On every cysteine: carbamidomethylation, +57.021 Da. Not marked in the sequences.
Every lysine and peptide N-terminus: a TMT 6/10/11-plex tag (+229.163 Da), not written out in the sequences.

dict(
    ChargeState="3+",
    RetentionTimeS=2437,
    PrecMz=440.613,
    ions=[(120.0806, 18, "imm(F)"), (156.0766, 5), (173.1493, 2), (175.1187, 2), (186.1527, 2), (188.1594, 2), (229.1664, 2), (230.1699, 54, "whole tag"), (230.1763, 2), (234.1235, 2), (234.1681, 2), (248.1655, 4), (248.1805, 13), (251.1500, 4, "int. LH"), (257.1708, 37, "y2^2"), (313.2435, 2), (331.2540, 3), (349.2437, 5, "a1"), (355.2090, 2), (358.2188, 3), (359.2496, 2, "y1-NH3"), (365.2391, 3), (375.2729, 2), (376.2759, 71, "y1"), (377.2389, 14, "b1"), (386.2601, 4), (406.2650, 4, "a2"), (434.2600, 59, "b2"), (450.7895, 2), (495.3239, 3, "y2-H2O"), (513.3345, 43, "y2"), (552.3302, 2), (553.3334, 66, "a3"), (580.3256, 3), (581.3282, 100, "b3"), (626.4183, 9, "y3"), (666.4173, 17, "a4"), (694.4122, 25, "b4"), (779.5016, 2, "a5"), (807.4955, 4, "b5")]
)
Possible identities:
- FGFILHK (99%)
Mods: only the fixed ones
Intensity explained: 89%
Bond coverage: 6 of 6
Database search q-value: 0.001
Species: Rattus norvegicus
Stretches of unproven order: none

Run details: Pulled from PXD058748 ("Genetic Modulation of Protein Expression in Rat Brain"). Biological source: Rattus norvegicus. Brain proteomes of two parental rat strains and 29 HXB/BXH recombinant inbred strains were profiled by TMT-based proteomics to map genetic regulation of protein expression. Runs are fractions of pooled TMT-labelled samples, so individual strains are mixed within each run. Conditions of this sample: material: whole brain. Peptides were generated by digestion with trypsin. Acquired on Orbitrap Fusion with HCD.